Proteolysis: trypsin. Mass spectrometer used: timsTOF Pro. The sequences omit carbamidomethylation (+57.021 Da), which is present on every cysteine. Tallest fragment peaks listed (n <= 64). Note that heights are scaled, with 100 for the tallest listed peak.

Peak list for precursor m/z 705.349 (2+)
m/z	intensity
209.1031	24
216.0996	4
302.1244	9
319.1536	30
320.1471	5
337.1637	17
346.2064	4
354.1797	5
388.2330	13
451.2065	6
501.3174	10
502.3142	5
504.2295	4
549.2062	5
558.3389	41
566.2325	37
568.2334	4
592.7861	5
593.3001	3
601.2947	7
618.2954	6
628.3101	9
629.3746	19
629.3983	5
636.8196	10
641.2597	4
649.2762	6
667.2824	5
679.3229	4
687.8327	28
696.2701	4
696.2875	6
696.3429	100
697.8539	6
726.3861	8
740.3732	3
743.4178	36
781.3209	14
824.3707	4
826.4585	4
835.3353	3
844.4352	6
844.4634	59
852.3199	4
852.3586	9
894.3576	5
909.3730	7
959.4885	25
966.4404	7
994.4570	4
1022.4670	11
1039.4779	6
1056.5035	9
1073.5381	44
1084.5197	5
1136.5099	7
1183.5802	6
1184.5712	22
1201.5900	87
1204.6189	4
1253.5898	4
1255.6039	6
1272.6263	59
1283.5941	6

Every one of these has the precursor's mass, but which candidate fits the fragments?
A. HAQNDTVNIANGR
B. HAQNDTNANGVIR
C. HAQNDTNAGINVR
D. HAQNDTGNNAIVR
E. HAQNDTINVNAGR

Selected: C, HAQNDTNAGINVR.

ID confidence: high, 99%
Peak labels:
  209.1031 b2
  216.0996 int(TN)
  319.1536 b3-H2O
  337.1637 b3
  388.2330 y3
  451.2065 b4
  501.3174 y4
  549.2062 b5-NH3
  558.3389 y5
  566.2325 b5
  592.7861 y11-NH3(2+)
  601.2947 y11(2+)
  618.2954 b12(2+)
  628.3101 y12-NH3(2+)
  629.3746 y6
  636.8196 y12(2+)
  649.2762 b6-H2O
  667.2824 b6
  696.3429 precursor-H2O(2+)
  726.3861 y7-NH3
  743.4178 y7
  781.3209 b7
  824.3707 a8
  826.4585 y8-H2O
  835.3353 b8-NH3
  844.4634 y8
  852.3586 b8
  909.3730 b9
  959.4885 y9
  1022.4670 b10
  1056.5035 y10-NH3
  1073.5381 y10
  1136.5099 b11
  1183.5802 y11-H2O
  1184.5712 y11-NH3
  1201.5900 y11
  1255.6039 y12-NH3
  1272.6263 y12